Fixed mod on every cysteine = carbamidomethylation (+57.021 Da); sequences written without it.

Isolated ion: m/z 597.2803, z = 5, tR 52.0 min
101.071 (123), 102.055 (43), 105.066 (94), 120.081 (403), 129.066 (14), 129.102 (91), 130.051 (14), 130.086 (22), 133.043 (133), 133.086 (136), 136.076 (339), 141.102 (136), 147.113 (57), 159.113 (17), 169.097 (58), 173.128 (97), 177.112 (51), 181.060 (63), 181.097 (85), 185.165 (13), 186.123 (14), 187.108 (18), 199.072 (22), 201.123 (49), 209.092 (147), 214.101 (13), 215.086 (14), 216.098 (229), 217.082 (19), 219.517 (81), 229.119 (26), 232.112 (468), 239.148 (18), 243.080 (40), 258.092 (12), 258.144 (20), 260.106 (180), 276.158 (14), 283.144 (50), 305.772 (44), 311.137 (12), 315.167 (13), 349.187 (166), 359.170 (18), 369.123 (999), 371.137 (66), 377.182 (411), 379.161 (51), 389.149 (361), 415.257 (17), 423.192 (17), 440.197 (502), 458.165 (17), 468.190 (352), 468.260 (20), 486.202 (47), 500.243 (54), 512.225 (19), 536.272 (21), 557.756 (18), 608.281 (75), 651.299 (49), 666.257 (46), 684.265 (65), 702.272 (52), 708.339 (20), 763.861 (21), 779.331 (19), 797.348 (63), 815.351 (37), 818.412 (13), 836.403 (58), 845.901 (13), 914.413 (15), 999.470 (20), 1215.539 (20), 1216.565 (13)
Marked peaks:
ion	m/z
y(1)	147.11
y(2)	276.16
y(3)	423.19
y(4)	536.27
y(5)	651.30
y(7)	836.40
y(8)	999.47
y(8)²⁺	500.24
y(9)²⁺	557.76
y(10)	1215.54
y(10)²⁺	608.28
y(12)²⁺	708.34
y(14)²⁺	845.90
b(4)	486.20
b(6)	702.27
b(7)	815.35
b(8)	914.41
y(1)-H2O	129.10
y(1)-NH3	130.09
y(2)-H2O	258.14
y(7)-H2O	818.41
y(13)-NH3²⁺	763.86
b(2)-H2O	209.09
b(3)-H2O	369.12
b(4)-H2O	468.19
b(6)-H2O	684.27
b(7)-H2O	797.35
a(1)	102.06
internal VS-CO	159.11
internal VS-H2O	169.10
internal SL-CO	173.13
internal GK	186.12
internal VS	187.11
internal ES-H2O	199.07
internal SL	201.12
internal SQ	216.10
internal ES	217.08
internal VE	229.12
internal CV-CO	232.11
internal PC	258.09
internal CV	260.11
internal YF-CO	283.14
internal YF	311.14
internal VSQ	315.17
internal YGK	349.19
internal FQT-H2O	359.17
internal CVE-H2O	371.14
internal FQT	377.18
internal SQY	379.16
internal CVE	389.15
Q immonium	101.07
F immonium	120.08
C(cam) immonium	133.04
Y immonium	136.08
What it could be:
1. EPCVESLVSQYFQTVTDYGKDLM[Oxidation]EK: very strong, 99%
Modified residues: oxidation on M23
Formula: C130H200N30O46S2
Precursor mass error: -0.8 ppm
Share of listed intensity explained: 80%
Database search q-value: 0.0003
From protein: Apolipoprotein A-II (APOA2, P02652)
Position in protein: 27-51
Organism: Homo sapiens
Order taken from the database: E1-V4, E5-S6, S9-Y11, F12-Q13, T14-V15, G19-K20

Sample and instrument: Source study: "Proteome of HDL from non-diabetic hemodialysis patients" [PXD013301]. Sample organism: Homo sapiens. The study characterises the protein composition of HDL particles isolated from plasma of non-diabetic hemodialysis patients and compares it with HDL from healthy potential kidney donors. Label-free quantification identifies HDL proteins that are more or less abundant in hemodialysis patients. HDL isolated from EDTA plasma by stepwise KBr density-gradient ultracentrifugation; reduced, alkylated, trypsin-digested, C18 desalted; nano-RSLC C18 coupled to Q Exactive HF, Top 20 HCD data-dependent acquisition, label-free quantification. Conditions of this sample: material: HDL from plasma; clinical group: hemodialysis, non-diabetic. The protein sample was treated with trypsin for digestion.